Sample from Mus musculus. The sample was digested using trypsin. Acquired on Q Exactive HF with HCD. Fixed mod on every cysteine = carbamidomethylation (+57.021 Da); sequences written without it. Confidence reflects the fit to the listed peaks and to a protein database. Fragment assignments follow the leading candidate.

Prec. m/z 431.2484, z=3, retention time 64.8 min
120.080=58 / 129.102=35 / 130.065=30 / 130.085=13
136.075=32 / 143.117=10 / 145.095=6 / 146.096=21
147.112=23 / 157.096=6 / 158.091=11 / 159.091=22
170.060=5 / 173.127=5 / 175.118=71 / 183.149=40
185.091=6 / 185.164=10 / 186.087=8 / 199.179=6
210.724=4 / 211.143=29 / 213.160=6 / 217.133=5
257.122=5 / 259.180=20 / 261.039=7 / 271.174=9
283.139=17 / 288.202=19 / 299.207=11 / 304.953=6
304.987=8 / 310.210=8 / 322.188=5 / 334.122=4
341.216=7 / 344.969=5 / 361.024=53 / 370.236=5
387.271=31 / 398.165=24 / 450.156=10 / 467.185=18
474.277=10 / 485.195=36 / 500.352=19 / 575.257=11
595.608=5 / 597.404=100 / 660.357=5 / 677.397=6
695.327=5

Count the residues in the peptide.
It contains 12 residues.

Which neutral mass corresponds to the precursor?
It is 1290.723 Da, since (m/z − 1.00728) × 3 gives that value.

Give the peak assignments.
y1 +R (175.12) | y2 +L (288.20) | y3 +V (387.27) | y4 +I (500.35) | y5 +P (597.40) | y5++ (299.21) | b2 +SP (185.09) | b5 +GQD (485.20) | b7 +PI (695.33) | y1-NH3 (158.09) | y2-NH3 (271.17) | b5-H2O (467.19) | a2 (157.10) | int(PGQ) (283.14) | int(PIV) (310.21) | int(PGQD) (398.17)

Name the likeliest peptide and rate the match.
SPGQDPIPIVLR (99%)